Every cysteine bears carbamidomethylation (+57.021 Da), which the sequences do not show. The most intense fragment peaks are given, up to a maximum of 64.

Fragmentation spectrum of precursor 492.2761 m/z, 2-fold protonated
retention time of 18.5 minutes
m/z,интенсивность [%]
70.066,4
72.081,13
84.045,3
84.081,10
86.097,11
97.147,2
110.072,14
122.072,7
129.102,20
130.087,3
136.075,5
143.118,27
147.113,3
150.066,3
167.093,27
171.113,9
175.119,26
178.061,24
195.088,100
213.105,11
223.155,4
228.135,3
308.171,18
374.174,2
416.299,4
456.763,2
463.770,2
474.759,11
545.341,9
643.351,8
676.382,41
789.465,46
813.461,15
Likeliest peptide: GHIMELKR, near certain
Calculated mass: 982.5382 Da; Mass error: -0.6 ppm; Bonds covered: 6 of 7; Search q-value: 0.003; Source protein: Sushi, von Willebrand factor type A, EGF and pentraxin domain-containing protein 1 (DPMN_082738, A0A9D3Y9T2); Location: 70-77; Taxon: Dreissena polymorpha; Order taken from the database: L6-K7
Labelled peaks:
mz,ion
175.119,y1+
416.299,y3+
545.341,y4+
676.382,y5+
789.465,y6+
463.770,y7++
195.088,b2+
308.171,b3+
167.093,a2+
374.174,internal IME
84.045,Imm-E-H2O
84.081,Imm-K-NH3
86.097,Imm-L/I
110.072,Imm-H

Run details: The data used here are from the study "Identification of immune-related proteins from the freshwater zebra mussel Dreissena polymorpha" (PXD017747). Organism(s): Dreissena polymorpha. Proteolysis was carried out with trypsin. Source instrument: Q Exactive HF.